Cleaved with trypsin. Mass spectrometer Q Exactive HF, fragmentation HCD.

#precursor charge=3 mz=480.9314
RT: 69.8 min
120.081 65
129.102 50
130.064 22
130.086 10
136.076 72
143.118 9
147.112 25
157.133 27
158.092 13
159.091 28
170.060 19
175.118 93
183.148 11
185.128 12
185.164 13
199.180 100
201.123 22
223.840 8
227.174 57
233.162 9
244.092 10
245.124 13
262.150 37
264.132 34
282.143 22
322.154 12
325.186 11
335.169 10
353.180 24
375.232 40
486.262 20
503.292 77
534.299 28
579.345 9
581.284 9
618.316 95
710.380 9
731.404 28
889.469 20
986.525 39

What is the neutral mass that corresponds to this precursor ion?
(m/z − 1.00728) × 3 = 1439.772 Da.

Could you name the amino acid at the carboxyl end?
R, arginine.

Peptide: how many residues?
Its length is 13 residues.

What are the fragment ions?
a(2) 199.18
y(5) 618.32
y(1) 175.12
y(4) 503.29
b(2) 227.17
y(3) 375.23
y(9) 986.53
y(2) 262.15
int(PPS-H2O) 264.13
y(6) 731.40
int(AL-CO) 157.13
int(PPSA) 353.18
int(LS) 201.12
int(PPS) 282.14
y(8) 889.47
y(4)-NH3 486.26
y(1)-NH3 158.09
y(2)-NH3 245.12
int(AL) 185.13
int(DQ) 244.09
b(7) 710.38

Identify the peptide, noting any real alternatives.
IIMPPSALDQLSR
ID confidence: confident, 99%